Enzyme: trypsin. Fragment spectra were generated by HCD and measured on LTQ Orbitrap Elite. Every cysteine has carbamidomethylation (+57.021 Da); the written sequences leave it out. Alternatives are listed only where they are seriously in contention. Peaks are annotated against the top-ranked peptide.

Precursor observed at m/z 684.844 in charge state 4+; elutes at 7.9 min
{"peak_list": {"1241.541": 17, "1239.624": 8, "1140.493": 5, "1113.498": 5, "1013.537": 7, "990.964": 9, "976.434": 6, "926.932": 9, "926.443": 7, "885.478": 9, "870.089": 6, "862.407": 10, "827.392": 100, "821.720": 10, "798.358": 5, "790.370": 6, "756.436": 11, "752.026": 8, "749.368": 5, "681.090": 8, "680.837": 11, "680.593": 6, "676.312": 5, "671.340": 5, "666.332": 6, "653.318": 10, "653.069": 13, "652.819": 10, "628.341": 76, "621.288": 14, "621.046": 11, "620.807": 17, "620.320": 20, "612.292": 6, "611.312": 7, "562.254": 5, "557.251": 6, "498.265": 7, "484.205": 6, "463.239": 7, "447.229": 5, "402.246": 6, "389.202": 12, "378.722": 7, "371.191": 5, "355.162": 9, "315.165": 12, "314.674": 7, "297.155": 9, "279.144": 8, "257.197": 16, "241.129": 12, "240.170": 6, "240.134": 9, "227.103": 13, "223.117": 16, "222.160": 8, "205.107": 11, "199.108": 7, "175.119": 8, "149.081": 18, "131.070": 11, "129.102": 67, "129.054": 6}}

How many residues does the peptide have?
22 residues.

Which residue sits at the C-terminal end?
R, arginine.

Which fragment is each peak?
y1 at 175.119 | y3 at 402.246 | y5 at 628.341 | y5++ at 314.674 | y6 at 756.436 | y6++ at 378.722 | y7 at 885.478 | y8 at 1013.537 | y10 at 1239.624 | y10++ at 620.320 | y16+++ at 666.332 | y18+++ at 752.026 | y20+++ at 827.392 | y21+++ at 870.089 | y21++++ at 652.819 | b2 at 257.197 | b2++ at 129.102 | b12++ at 749.368 | b14++ at 862.407 | b15++ at 926.443 | b16++ at 990.964 | y5-NH3 at 611.312 | y8-H2O++ at 498.265 | b2-NH3 at 240.170 | prec-NH3++++ at 680.593 | internal-TP at 199.108 | internal-PE at 227.103 | internal-PEQ at 355.162 | internal-PEQE at 484.205 | y21++++ isotope at 653.069 | y21++++ 2nd isotope at 653.318

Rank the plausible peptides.
KKPEQENREQETPEQEKPEVQR
Confidence: confident, 99%
Other contenders: none